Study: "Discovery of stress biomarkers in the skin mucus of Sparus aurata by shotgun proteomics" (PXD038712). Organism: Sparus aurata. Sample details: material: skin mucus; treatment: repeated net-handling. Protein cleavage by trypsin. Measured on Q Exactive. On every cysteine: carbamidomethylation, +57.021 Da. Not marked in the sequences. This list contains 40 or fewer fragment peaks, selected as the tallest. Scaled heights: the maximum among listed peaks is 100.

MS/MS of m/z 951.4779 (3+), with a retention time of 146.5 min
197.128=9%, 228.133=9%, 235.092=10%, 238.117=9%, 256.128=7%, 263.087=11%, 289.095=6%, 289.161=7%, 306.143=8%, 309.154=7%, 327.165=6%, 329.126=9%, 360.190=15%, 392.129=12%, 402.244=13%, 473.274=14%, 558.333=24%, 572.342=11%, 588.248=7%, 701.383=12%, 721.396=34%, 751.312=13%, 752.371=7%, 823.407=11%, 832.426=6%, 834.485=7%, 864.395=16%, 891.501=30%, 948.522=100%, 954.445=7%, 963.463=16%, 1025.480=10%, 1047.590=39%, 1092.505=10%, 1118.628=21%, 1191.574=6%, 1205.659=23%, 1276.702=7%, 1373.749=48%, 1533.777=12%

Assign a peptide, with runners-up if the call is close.
MMEPVYLVEVQCPASAVGGIYGVLNR (confident, 99%)

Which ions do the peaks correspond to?
197.128 internal PV
228.133 internal VQ
235.092 a2+
238.117 internal PAS-H2O
256.128 internal PAS
263.087 b2+
289.095 internal QC
289.161 y2+
327.165 internal PASA
329.126 internal CPA
360.190 internal PVY
392.129 b3+
402.244 y3+
473.274 internal PVYL
558.333 y5+
572.342 internal PVYLV
588.248 b5+
701.383 internal PVYLVE
721.396 y6+
751.312 b6+
834.485 y7+
864.395 b7+
891.501 y8+
948.522 y9+
963.463 b8+
1047.590 y10+
1092.505 b9+
1118.628 y11+
1191.574 b10+
1205.659 y12+
1276.702 y13+
1373.749 y14+
1533.777 y15+

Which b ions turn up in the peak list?
b2, b3, b5, b6, b7, b8, b9 and b10.

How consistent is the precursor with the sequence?
Calculated m/z 951.4763 implies an error of +1.7 ppm.